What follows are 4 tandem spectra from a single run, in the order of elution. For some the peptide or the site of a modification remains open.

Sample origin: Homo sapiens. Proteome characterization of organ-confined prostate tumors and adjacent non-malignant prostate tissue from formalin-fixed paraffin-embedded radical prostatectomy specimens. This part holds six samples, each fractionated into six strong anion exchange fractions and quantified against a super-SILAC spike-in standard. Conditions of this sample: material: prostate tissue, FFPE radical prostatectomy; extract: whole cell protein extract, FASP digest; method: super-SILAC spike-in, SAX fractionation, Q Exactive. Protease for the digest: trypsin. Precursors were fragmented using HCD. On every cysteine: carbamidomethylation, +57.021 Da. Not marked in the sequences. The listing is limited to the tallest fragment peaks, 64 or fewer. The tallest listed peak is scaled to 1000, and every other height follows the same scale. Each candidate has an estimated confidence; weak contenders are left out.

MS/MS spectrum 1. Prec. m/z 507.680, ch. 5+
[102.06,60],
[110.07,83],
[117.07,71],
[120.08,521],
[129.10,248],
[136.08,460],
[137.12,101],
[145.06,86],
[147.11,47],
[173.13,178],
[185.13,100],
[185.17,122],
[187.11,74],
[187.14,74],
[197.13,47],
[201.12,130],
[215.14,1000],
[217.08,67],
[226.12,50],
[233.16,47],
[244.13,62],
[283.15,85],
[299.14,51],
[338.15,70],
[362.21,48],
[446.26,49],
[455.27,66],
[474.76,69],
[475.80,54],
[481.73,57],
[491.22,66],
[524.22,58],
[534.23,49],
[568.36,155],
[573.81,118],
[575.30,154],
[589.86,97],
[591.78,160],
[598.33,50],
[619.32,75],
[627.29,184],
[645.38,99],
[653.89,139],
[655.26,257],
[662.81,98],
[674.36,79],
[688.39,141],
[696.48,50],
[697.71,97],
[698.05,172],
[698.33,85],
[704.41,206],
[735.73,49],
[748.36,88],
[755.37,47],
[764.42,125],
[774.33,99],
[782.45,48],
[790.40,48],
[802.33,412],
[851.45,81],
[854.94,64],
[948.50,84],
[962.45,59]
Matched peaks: 491.22 (y4); 619.32 (y5); 748.36 (y6); 283.15 (y7+++); 962.45 (y8); 481.73 (y8++); 591.78 (y10++); 627.29 (y11++); 662.81 (y12++); 698.33 (y13++); 790.40 (y15++); 697.71 (y20+++); 764.42 (y22+++); 145.06 (b2); 244.13 (b3); 226.12 (b3-H2O); 117.07 (a2); 102.06 (immonium E); 136.08 (immonium Y); 698.05 (y20+++ 13C)
Matches:
1. SGVSLAALKKALAAAGYDVEKN(deam)NSR [likely]
2. SGVSLAALKKALAAAGYDVEKNN(deam)SR [long shot]
The doubt is over which residue is modified.
Observed mass: 2533.364 Da

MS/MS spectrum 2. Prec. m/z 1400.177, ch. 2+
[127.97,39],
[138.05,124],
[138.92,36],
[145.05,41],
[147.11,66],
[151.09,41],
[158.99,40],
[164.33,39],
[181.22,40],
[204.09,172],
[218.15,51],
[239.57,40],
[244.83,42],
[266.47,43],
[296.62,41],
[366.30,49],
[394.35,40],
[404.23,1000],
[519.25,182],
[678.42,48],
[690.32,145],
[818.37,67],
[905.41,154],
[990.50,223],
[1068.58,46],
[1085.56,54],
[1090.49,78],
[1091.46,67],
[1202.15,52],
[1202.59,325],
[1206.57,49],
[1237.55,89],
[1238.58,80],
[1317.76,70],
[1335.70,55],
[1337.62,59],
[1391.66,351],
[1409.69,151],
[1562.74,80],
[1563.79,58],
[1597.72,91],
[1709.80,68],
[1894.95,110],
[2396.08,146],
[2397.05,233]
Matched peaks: 147.11 (y1); 218.15 (y2); 404.23 (y3); 519.25 (y4); 690.32 (y6); 818.37 (y8); 905.41 (y9); 1090.49 (y11); 1237.55 (y12); 1597.72 (y15); 990.50 (b9); 1202.59 (b11); 1894.95 (b17); 2396.08 (b23); 1391.66 (precursor-NH3++)
Matches:
1. SGPFGQIFRPDNFVFGQSGAGNN(deam)WAK [very likely]
PTMs: deamidation on N23
Formula: C128H179N35O37
Observed mass: 2798.339 Da

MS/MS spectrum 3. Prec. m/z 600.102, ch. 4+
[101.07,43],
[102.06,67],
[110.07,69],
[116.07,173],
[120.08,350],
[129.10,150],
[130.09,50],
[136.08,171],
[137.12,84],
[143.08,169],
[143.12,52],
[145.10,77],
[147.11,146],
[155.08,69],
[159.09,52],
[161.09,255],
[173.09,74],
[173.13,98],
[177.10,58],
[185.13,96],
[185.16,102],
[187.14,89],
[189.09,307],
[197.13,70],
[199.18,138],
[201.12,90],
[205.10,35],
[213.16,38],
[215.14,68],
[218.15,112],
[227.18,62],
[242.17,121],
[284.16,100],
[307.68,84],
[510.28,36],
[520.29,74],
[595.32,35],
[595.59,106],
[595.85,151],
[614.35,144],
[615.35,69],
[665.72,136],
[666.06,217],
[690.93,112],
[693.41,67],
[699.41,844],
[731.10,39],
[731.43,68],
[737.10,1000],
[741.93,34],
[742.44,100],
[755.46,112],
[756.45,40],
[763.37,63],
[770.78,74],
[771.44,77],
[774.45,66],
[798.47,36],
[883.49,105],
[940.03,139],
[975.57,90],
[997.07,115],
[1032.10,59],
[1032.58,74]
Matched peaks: 147.11 (y1); 218.15 (y2); 614.35 (y6); 307.68 (y6++); 690.93 (y13++); 755.46 (y14++); 665.72 (y18+++); 699.41 (y19+++); 737.10 (y20+++); 770.78 (y21+++); 189.09 (b2); 129.10 (y1-H2O); 130.09 (y1-NH3); 201.12 (y2-NH3); 284.16 (b3-H2O); 161.09 (a2); 595.59 (precursor-H2O++++); 595.85 (precursor-NH3++++); 145.10 (TA-CO internal); 155.08 (PG internal); 173.09 (TA internal); 185.13 (LA internal); 187.14 (TI-CO internal); 197.13 (TI-H2O internal); 199.18 (LL-CO internal); 215.14 (TI internal); 227.18 (LL internal); 102.06 (immonium E); 666.06 (y18+++ 13C)
Matches:
1. STITSREIQ(deam)TAVRLLLPGELAK [likely]
2. STITSREIQTAVRLLLPGELAK at M+1 [long shot]
The extra dalton could be deamidation or an isotope peak.
Observed mass: 2396.379 Da

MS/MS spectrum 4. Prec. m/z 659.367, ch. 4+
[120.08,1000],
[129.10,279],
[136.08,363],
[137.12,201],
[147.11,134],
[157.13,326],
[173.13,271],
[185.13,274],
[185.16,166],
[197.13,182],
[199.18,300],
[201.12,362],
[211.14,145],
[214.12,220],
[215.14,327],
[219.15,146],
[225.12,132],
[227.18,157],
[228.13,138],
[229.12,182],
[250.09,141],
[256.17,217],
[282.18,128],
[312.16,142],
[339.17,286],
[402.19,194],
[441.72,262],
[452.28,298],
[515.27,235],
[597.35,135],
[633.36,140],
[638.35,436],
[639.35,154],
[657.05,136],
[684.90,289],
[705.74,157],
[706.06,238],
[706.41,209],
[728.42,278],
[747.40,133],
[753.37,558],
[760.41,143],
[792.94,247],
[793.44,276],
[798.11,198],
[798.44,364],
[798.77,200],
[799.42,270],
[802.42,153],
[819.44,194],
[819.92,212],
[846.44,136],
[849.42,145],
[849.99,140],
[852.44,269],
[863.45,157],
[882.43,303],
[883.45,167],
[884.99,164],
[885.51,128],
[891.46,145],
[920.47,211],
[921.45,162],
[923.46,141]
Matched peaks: 147.11 (y1); 684.90 (y13++); 728.42 (y14++); 792.94 (y15++); 884.99 (y17++); 705.74 (y20+++); 798.11 (y22+++); 129.10 (y1-H2O); 201.12 (y2-NH3); 225.12 (b2-H2O); 339.17 (b3-H2O); 849.42 (b7-NH3); 215.14 (a2); 228.13 (LGG internal); 120.08 (immonium F); 136.08 (immonium Y); 793.44 (y15++ 13C); 798.44 (y22+++ 13C)
Matches:
1. ELNYFAKALESPERPFLAILGGAK [very likely]
PTMs: none
Formula: C123H192N30O34
Protein match: Phosphoglycerate kinase 1 (PGK1, P00558)
Species: Homo sapiens
Observed mass: 2633.439 Da